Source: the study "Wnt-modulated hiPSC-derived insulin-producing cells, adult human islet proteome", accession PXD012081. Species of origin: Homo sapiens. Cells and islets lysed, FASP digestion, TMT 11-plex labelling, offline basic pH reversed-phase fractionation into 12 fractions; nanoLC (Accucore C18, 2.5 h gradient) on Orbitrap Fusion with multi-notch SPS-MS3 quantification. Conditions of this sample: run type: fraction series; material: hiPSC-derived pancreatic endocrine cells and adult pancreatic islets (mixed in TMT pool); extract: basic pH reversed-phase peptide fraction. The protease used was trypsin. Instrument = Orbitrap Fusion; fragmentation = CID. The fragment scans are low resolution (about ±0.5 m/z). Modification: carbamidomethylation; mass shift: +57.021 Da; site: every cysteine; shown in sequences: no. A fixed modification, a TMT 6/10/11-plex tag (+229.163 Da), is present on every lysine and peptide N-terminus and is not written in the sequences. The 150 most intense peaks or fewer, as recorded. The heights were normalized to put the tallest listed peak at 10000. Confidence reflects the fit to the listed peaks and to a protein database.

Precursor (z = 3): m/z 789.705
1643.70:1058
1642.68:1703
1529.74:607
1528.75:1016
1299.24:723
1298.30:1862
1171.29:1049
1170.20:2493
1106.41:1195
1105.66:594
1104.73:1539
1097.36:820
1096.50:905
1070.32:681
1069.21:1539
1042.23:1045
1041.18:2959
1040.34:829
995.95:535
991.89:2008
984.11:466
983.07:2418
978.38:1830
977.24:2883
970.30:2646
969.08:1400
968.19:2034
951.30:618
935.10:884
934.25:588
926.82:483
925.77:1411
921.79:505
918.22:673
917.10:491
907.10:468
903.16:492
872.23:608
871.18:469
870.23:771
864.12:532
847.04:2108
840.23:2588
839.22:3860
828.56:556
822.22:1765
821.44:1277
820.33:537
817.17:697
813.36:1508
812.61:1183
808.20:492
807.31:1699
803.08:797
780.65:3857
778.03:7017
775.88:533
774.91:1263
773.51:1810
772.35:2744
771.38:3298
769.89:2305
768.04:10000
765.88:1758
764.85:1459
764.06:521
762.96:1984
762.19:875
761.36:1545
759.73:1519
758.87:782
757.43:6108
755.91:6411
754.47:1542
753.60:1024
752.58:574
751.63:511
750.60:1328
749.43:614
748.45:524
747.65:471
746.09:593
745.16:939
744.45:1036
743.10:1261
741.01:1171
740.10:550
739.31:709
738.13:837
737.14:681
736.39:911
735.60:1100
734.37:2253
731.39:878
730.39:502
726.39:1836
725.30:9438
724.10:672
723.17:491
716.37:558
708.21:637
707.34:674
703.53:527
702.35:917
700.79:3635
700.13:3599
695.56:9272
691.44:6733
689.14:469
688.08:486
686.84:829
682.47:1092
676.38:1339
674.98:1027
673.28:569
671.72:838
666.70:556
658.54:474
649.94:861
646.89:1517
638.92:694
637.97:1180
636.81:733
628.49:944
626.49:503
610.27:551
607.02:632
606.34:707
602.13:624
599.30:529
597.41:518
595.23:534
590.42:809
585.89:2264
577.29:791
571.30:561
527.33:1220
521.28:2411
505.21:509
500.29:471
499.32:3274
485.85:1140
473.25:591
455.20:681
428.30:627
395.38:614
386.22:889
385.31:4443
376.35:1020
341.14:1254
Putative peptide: VTDDM[Oxidation]YAEQTENPENPLR
Confidence: very strong
Share of listed intensity explained: 37% | Bond coverage: 12 of 17 | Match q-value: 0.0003 | Source protein: Transcriptional regulator QRICH1 (QRICH1, Q2TAL8) | Residues: 683-700 | Order not fixed by the main ion series: V1-M5, L17-R18
Explained peaks: 385.31 [y3], 386.22 [y3 M+1], 499.32 [y4], 500.29 [y4 M+1], 599.30 [y10++], 610.27 [y5-H2O], 649.94 [b9++], 691.44 [b10-H2O++], 700.79 [b10++], 707.34 [y6-H2O], 725.30 [y6], 726.39 [y6 M+1], 755.91 [b11-H2O++], 764.85 [b11++], 780.65 [y13++], 807.31 [b5], 808.20 [b5 M+1], 822.22 [y7-NH3 or b12++], 839.22 [y7], 840.23 [y7 M+1], 870.23 [b13++], 935.10 [b14++], 951.30 [y8-NH3], 968.19 [y8], 969.08 [y8 M+1], 970.30 [b6], 991.89 [b15++], 1040.34 [b16++], 1041.18 [b7], 1042.23 [b7 M+1], 1069.21 [y9], 1070.32 [y9 M+1], 1170.20 [b8], 1171.29 [b8 M+1], 1298.30 [b9], 1299.24 [b9 M+1], 1528.75 [b11], 1529.74 [b11 M+1], 1642.68 [b12], 1643.70 [b12 M+1]